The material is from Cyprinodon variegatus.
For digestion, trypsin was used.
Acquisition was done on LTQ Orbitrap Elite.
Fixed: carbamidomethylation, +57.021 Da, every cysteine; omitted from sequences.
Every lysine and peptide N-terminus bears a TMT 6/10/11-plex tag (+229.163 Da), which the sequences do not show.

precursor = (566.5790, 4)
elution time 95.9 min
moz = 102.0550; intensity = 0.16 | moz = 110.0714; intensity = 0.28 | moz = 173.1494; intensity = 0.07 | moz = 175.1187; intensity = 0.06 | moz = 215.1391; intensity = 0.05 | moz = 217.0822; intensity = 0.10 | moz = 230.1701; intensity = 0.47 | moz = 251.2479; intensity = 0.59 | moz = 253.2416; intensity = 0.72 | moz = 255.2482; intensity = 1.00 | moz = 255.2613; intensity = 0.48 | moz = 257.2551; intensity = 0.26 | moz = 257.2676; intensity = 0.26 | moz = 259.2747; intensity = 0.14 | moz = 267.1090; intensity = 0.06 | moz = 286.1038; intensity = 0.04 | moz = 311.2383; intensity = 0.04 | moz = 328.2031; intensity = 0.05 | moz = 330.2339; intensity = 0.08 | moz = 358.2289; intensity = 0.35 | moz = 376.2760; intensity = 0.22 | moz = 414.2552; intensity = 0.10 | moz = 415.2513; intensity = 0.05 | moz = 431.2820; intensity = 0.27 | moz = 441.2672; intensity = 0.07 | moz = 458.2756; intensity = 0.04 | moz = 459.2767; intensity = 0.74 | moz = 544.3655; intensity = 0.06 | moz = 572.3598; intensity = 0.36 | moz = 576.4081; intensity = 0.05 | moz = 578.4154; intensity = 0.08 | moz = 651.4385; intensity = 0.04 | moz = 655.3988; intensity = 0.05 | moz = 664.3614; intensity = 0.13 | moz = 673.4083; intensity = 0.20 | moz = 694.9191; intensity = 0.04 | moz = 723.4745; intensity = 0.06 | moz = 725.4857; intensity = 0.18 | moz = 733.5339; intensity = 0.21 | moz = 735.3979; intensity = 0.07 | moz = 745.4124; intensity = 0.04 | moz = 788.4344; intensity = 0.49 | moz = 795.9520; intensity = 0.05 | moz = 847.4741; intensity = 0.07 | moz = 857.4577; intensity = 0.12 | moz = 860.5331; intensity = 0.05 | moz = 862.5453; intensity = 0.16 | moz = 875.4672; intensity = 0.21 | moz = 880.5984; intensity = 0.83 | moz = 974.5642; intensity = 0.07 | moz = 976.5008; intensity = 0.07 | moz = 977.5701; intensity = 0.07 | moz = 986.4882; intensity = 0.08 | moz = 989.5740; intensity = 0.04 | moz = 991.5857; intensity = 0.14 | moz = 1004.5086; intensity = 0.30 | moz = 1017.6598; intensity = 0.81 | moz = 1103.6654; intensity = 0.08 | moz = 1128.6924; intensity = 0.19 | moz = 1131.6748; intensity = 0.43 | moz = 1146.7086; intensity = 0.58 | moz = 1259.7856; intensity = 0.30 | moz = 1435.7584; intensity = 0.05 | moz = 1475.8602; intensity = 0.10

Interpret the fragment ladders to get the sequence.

The 4+ precursor ion, m/z 566.5790, has neutral mass 2262.287 Da.

The y ions, taken from the C-terminus, build up from water plus a proton (19.018):
y1 376.2760: +357.2582 = K(+229.16)
y2 733.5339: +357.2579 = K(+229.16)
y3 880.5984: +147.0645 = F
y4 1017.6598: +137.0614 = H
y5 1146.7086: +129.0488 = E
y6 1259.7856: +113.0770 = L/I
y8 1475.8602: +216.0746 = a gap that could be D + T, or E + S
Remaining mass between the last y ion and MH+: 787.43 = a gap, left open

b series | from N-terminus | start H+ (1.007):
b1 358.2289: +357.2216 = Q with the terminal +229.16
b2 459.2767: +101.0478 = T
b3 572.3598: +113.0831 = L/I
b4 673.4083: +101.0485 = T
b5 788.4344: +115.0261 = D
b6 875.4672: +87.0328 = S
b7 1004.5086: +129.0414 = E

Peptide: QTLTDSELEHFKK | calculated mass: 2262.283 Da. The masses do not tell L from I, so that choice is not read from the ladders.

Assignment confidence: 99%
Peak annotations: imm. E (102.0550); imm. H (110.0714); int(TL) (215.1391); int(TD) (217.0822); tag ion (230.1701); int(EH) (267.1090); a(1) (330.2339); b(1) (358.2289); y(1) (376.2760); a(2) (431.2820); b(2)-H2O (441.2672); b(2) (459.2767); a(3) (544.3655); b(3) (572.3598); b(4)-H2O (655.3988); b(4) (673.4083); y(7)++ (694.9191); y(2) (733.5339); b(5) (788.4344); y(9)++ (795.9520); a(6) (847.4741); b(6)-H2O (857.4577); b(6) (875.4672); y(3) (880.5984); b(7) (1004.5086); y(4) (1017.6598); y(5)-H2O (1128.6924); y(5) (1146.7086); y(6) (1259.7856); y(8) (1475.8602)